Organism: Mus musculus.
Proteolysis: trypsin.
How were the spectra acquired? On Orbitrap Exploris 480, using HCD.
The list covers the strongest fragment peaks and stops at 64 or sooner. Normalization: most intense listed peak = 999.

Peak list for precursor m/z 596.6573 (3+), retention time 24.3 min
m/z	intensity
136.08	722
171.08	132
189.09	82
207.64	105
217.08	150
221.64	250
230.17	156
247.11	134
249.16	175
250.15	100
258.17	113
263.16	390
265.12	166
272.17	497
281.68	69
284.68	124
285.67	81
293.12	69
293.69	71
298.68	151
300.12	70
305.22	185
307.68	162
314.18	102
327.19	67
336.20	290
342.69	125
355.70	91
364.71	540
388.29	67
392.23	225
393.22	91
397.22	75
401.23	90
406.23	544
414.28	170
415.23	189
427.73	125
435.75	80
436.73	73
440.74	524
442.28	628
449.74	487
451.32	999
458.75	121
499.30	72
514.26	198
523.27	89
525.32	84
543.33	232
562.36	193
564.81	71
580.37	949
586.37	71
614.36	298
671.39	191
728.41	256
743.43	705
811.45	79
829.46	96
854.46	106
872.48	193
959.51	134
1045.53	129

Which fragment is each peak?
Y immonium: 136.08
int(TS-H2O): 171.08
int(TS): 189.09
int(SE): 217.08
b1(2+): 221.64
b2-H2O(2+): 263.16
int(EY-CO): 265.12
b2(2+): 272.17
y2-H2O(2+): 281.68
int(EY): 293.12
b3-H2O(2+): 298.68
intact tag: 305.22
b3(2+): 307.68
b4-H2O(2+): 327.19
b4(2+): 336.20
b5-H2O(2+): 355.70
b5(2+): 364.71
b6-H2O(2+): 406.23
a1: 414.28
b6(2+): 415.23
b1: 442.28
b7-H2O(2+): 449.74
y1: 451.32
b7(2+): 458.75
b8-H2O(2+): 514.26
b8(2+): 523.27
b2-H2O: 525.32
b2: 543.33
y2-H2O: 562.36
y2: 580.37
a3: 586.37
b3: 614.36
b4: 671.39
b5: 728.41
y3: 743.43
b6-H2O: 811.45
b6: 829.46
y4-H2O: 854.46
y4: 872.48
y5: 959.51
b8: 1045.53

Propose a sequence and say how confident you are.
1. [+304.2071]-HTAGGTSEYEK[+304.2071] - 99%

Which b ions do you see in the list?
b1, b2, b3, b4, b5, b6, b7 and b8.

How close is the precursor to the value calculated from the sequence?
Since the calculated m/z is 596.6522, the error works out to +8.6 ppm.

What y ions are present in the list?
y1, y2, y3, y4 and y5.

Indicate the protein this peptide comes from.
Rho guanine nucleotide exchange factor 11 (Arhgef11, Q68FM7), residues 925 to 935.